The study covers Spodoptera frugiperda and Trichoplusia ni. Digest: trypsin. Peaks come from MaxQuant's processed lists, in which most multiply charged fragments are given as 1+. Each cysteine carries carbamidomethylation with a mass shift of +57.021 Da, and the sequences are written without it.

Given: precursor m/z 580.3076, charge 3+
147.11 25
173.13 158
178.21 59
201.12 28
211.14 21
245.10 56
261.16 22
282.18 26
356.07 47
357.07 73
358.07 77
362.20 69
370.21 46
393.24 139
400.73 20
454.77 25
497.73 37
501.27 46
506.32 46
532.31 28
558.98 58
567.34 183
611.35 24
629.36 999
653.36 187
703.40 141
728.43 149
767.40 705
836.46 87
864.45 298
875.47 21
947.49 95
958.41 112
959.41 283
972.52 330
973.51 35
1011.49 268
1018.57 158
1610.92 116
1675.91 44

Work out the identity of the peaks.
- y(1), 147.11
- internal PM(ox), 245.10
- y(3), 261.16
- y(4), 362.20
- b(3), 393.24
- b(8)-NH3++, 497.73
- b(4), 506.32
- y(6), 532.31
- prec-CH4SO+++, 558.98
- y(7)-H2O, 611.35
- y(7), 629.36
- b(5), 653.36
- b(6)-CH4SO, 703.40
- y(8), 728.43
- b(6), 767.40
- a(7), 836.46
- b(7), 864.45
- y(9), 875.47
- b(8)-CH4SO, 947.49
- y(10), 972.52
- b(8), 1011.49

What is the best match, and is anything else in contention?
RVHLM(ox)NPM(ox)VPGLTGGK (confident)

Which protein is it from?
Tyrosine--tRNA ligase (LOC126913064, A0A2H1V1Y3, Spodoptera frugiperda), residues 204 to 219; number of other genes with the same peptide: 1.

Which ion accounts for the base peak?
At m/z 629.36 the ion is y(7), which denotes the last 7 residues (PGLTGGK), charge 1+.

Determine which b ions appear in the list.
b3, b4, b5, b6, b7 and b8.

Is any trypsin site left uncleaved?
Count: 1. Location: after R1.